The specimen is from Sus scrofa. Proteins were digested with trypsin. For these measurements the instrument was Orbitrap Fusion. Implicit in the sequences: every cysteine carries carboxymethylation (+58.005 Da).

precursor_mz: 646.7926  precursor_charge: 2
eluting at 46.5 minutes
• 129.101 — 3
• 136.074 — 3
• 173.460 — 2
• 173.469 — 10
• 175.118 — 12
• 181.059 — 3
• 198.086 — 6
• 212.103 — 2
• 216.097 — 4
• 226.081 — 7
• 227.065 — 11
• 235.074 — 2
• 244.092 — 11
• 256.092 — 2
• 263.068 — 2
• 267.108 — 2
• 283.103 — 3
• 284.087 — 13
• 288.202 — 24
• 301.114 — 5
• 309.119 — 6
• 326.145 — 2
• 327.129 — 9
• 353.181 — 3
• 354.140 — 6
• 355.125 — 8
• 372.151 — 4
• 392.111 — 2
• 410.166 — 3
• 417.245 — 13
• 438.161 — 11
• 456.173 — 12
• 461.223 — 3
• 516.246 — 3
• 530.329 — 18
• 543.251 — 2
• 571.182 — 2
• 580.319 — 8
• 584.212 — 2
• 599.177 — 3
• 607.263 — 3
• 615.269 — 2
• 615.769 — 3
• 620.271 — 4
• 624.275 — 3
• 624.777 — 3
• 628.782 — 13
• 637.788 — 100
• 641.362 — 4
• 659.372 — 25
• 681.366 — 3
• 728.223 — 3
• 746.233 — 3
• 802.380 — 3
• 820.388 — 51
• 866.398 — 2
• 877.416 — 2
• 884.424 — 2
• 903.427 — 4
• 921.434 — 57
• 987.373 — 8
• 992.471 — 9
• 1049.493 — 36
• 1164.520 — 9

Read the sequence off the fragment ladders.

Taking the precursor at m/z 646.7926 with its charge of 2+, we get a neutral mass of 1291.571 Da.

Start at 19.018 (water plus a proton) and follow the y series from the C-terminus:
y1 175.118: +156.100 = R
y2 288.202: +113.084 = L/I
y3 417.245: +129.043 = E
y4 530.329: +113.084 = L/I
y5 659.372: +129.043 = E
y6 820.388: +161.016 = C(+58.01)
y7 921.434: +101.046 = T
y8 992.471: +71.037 = A
y9 1049.493: +57.022 = G
y10 1164.520: +115.027 = D
The gap from the last y ion to the whole peptide (MH+) is 128.06, which corresponds to Q

b series (read from the N-terminus; start 1.007, a proton):
b2 244.092: +243.085 = a gap that could be D + Q, or E + N, or G + W
b3 301.114: +57.022 = G
b4 372.151: +71.037 = A

Matched peptide: QDGATCELEIR. Calculated mass: 1291.571 Da. The masses do not tell L from I, so that choice is not read from the ladders.

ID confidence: 0.99
Fragment matches:
175.118 y1
288.202 y2
417.245 y3
530.329 y4
659.372 y5
820.388 y6
921.434 y7
461.223 y7(2+)
992.471 y8
1049.493 y9
1164.520 y10
244.092 b2
301.114 b3
372.151 b4
641.362 y5-18
802.380 y6-18
903.427 y7-18
516.246 y9-18(2+)
226.081 b2-18
227.065 b2-17
283.103 b3-18
284.087 b3-17
354.140 b4-18
355.125 b4-17
456.173 b5-17
746.233 b7-17
987.373 b9-18
216.097 a2
637.788 prec-18(2+)
235.074 internal-TC-28
263.068 internal-TC
392.111 internal-TCE